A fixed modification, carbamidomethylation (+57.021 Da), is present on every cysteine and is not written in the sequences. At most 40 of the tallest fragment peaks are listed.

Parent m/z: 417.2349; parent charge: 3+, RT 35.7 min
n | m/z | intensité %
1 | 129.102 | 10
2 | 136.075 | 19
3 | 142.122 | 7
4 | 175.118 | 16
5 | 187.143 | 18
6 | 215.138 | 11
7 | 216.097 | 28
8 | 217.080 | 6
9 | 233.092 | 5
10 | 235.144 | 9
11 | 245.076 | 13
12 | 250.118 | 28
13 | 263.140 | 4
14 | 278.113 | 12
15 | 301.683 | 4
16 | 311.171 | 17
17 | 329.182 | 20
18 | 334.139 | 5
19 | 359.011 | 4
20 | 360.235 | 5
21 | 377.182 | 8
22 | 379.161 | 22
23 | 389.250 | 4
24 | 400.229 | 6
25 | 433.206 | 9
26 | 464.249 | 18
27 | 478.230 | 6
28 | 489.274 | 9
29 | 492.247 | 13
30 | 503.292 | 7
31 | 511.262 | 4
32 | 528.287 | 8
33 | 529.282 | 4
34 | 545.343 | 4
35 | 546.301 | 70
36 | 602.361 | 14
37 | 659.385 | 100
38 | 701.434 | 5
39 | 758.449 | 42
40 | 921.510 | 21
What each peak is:
m/z 175.118: y1+ +R
m/z 546.301: y3+ +EK[+114.0429]
m/z 659.385: y4+ +I
m/z 758.449: y5+ +V
m/z 921.510: y6+ +Y
m/z 215.138: b2+ +IT
m/z 329.182: b3+ +N
m/z 492.247: b4+ +Y
m/z 400.229: y2-NH3+
m/z 528.287: y3-H2O+
m/z 529.282: y3-NH3+
m/z 311.171: b3-H2O+
m/z 187.143: a2+
m/z 464.249: a4+
m/z 216.097: internal-TN
m/z 235.144: internal-YV-CO
m/z 250.118: internal-NY-CO
m/z 263.140: internal-YV
m/z 278.113: internal-NY
m/z 377.182: internal-NYV
m/z 379.161: internal-TNY
m/z 478.230: internal-TNYV
m/z 136.075: imm. Y
Top candidate: ITNYVIEK[+114.0429]R (50%) / ITNYVLEK[+114.0429]R (50%)
Leucine and isoleucine cannot be told apart here.
Observed mass: 1248.683 Da

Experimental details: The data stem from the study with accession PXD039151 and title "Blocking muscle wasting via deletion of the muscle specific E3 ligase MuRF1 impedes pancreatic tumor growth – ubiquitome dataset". Sample: Mus musculus. Experimental condition: material: tibialis anterior muscle (pooled); extract: diGly (K-ε-GG) ubiquitin remnant peptide enrichment. The sample was digested using trypsin. Mass spectrometer Orbitrap Fusion Lumos, fragmentation HCD.